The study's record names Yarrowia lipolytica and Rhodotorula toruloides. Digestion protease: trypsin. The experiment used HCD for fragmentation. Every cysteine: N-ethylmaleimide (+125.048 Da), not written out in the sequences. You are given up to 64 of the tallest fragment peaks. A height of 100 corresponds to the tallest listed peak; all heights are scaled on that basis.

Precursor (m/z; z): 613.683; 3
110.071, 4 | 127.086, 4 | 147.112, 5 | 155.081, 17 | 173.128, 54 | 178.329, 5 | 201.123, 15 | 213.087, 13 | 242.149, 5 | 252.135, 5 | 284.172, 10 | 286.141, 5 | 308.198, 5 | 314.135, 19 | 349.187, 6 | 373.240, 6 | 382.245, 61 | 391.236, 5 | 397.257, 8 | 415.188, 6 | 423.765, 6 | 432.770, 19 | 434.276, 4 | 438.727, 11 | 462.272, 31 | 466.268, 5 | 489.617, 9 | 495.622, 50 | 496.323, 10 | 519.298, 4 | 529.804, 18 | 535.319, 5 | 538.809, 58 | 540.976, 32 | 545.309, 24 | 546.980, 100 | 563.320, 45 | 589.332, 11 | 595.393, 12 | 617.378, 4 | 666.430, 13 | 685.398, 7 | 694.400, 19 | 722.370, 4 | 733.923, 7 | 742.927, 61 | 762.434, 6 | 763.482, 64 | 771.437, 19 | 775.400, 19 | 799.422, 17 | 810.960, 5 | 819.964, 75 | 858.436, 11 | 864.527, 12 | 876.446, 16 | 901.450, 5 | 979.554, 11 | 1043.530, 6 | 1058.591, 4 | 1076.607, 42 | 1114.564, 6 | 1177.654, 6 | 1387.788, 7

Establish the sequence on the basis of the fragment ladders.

The 3+ precursor ion, m/z 613.683, has neutral mass 1838.027 Da.

The y series is read from the C-terminus and starts from water plus a proton (19.018):
y1 147.112: +128.094 = K
y2 284.172: +137.060 = H
y3 397.257: +113.085 = L/I
y4 496.323: +99.066 = V
y5 595.393: +99.070 = V
y6 666.430: +71.037 = A
y7 763.482: +97.052 = P
y8 864.527: +101.045 = T
y9 979.554: +115.027 = D
y10 1076.607: +97.053 = P
y11 1177.654: +101.047 = T
y13 1387.788: +210.134 = a gap that could be L/I + P
Between the last y ion and the whole peptide (MH+): 451.25 = residues left unassigned

So far the sequence reads [451.25 Da][210.134 Da]TPDTPAVVLHK, with masses in place of the unread parts. I and L are not distinguished.

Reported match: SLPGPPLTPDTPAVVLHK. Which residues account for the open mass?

The gap of 451.25 is SLPGP, calculated 451.243.
The gap of 210.134 is PL, calculated 210.137.
Total: 1838.030 Da calculated, 1838.027 Da from the precursor.

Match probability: 0.99
Assignments: 147.112 is y1, 284.172 is y2, 397.257 is y3, 496.323 is y4, 595.393 is y5, 666.430 is y6, 763.482 is y7, 382.245 is y7^2+, 864.527 is y8, 432.770 is y8^2+, 979.554 is y9, 1076.607 is y10, 538.809 is y10^2+, 1177.654 is y11, 589.332 is y11^2+, 1387.788 is y13, 694.400 is y13^2+, 742.927 is y14^2+, 771.437 is y15^2+, 819.964 is y16^2+, 546.980 is y16^3+, 201.123 is b2, 423.765 is y8-18^2+, 1058.591 is y10-18, 529.804 is y10-18^2+, 685.398 is y13-18^2+, 733.923 is y14-18^2+, 762.434 is y15-18^2+, 810.960 is y16-18^2+, 173.128 is a2, 127.086 is int PG-28, 155.081 is int PG, 213.087 is int PD, 252.135 is int PGP, 308.198 is int PPL, 314.135 is int TPD, 349.187 is int PGPP, 462.272 is int PGPPL, 563.320 is int PGPPLT, 617.378 is int PAVVLH, 110.071 is immonium H